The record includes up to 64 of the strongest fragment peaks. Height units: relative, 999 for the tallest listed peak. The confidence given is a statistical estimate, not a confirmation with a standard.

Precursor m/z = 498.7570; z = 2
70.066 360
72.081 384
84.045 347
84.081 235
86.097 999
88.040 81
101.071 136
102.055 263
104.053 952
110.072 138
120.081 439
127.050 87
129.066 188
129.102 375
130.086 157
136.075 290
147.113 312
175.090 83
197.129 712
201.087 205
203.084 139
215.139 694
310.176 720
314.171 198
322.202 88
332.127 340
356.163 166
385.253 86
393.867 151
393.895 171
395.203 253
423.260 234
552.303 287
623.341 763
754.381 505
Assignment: EIMAEIYK
How sure: 0.99
PTMs: none
Theoretical neutral mass: 995.4998 Da
Precursor mass error: -0.3 ppm
Share of listed intensity explained: 72%
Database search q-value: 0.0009
Source protein: Cathepsin B (Ctsb, P00787)
Location: 238-245
Taxon: Rattus norvegicus
Observed mass: 995.499 Da
Labelled peaks: y1 at 147.113, y2 at 310.176, y3 at 423.260, y4 at 552.303, y5 at 623.341, y6 at 754.381, y1-H2O at 129.102, y1-NH3 at 130.086, b3-H2O at 356.163, a1 at 102.055, a2 at 215.139, int. MA-CO at 175.090, int. AE at 201.087, int. MA at 203.084, int. AEI at 314.171, int. MAE at 332.127, imm. E-H2O at 84.045, imm. K-NH3 at 84.081, imm. L/I at 86.097, imm. M at 104.053, imm. Y at 136.075

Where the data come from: Sample species: Rattus norvegicus. Proteolytic enzyme: trypsin.